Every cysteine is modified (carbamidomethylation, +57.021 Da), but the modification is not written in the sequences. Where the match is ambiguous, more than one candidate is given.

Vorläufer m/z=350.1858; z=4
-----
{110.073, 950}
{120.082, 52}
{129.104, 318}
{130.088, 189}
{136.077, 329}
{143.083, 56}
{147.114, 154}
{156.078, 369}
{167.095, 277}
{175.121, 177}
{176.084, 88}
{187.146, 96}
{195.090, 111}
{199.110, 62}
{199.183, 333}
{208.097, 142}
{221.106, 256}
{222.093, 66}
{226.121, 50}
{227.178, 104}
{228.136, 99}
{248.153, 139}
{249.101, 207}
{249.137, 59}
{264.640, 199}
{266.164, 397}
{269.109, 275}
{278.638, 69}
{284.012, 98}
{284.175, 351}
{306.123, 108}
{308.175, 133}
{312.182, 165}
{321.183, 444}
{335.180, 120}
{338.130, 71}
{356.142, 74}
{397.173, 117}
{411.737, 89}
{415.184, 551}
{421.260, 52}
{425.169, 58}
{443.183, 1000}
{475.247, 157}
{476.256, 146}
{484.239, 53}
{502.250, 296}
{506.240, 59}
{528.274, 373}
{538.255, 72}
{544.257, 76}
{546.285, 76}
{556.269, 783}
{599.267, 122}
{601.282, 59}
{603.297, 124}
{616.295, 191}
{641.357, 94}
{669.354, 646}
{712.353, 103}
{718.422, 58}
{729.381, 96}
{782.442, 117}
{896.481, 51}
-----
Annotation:
147.114 → y1 +K
284.175 → y2 +H
502.250 → y4 +SM
616.295 → y5 +N
729.381 → y6 +L
249.101 → b2 +(-17.03)-QH
306.123 → b3 +G
443.183 → b4 +H
222.093 → b4++
556.269 → b5 +I
278.638 → b5++
669.354 → b6 +I
335.180 → b6++
782.442 → b7 +L
896.481 → b8 +N
129.104 → y1-H2O
130.088 → y1-NH3
266.164 → y2-H2O
484.239 → y4-H2O
599.267 → y5-NH3
712.353 → y6-NH3
425.169 → b4-H2O
538.255 → b5-H2O
221.106 → a2
528.274 → a5
641.357 → a6
167.095 → internal HG-CO
195.090 → internal HG
199.183 → internal II-CO
227.178 → internal II
228.136 → internal LN
269.109 → internal MH
308.175 → internal GHI
338.130 → internal SMH-H2O
356.142 → internal SMH
421.260 → internal GHII
110.073 → imm(H)
Possible peptides:
- (-17.03)-QHGHIILNSMHK - 99%
Modified residues: cyclisation to pyroglutamate on the N-terminus
Chemical formula: C61H96N20O16S
Theoretical neutral mass: 1396.7034 Da
Intensity explained: 68%
Backbone bonds with an ion: 9 of 11
Measured neutral mass: 1396.714 Da

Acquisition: Sample organism: Homo sapiens. Fragment ions were generated by HCD.